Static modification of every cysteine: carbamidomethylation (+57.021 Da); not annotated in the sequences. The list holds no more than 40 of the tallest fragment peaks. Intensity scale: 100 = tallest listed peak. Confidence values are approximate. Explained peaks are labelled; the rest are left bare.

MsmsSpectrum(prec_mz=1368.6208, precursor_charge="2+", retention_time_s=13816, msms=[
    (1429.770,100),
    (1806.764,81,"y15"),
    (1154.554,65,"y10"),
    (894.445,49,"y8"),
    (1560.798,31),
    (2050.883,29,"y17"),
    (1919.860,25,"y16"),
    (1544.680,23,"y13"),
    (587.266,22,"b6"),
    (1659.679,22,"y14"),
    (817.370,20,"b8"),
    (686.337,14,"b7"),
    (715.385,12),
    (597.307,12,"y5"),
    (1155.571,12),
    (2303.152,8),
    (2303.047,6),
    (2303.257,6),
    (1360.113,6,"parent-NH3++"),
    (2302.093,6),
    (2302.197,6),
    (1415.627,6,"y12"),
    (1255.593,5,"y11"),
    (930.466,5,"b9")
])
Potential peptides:
1) DLGSDVVMIFDECTPYPAEHDVAR (0.90)
Chemical formula: C118H178N30O41S2
Monoisotopic mass: 2735.2207 Da
Precursor mass error: +2.3 ppm
Protein's organism: Pseudomonas putida
Neutral mass: 2735.227 Da
Order not shown by the fragments: D1-V6, P15-Y16, P17-E19, H20-R24

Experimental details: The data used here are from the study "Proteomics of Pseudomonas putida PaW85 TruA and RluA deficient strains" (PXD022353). Sample from Pseudomonas putida KT2440. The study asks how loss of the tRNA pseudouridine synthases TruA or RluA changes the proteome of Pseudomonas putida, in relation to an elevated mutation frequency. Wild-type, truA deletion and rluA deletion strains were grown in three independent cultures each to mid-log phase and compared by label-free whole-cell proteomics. Conditions of this sample: strain: PaW85 (KT2440 isogenic); material: whole cells; genotype: rluA deletion; medium: M9 glucose + casamino acids; time: mid-log phase. Protease for the digest: trypsin. Which instrument? LTQ Orbitrap XL.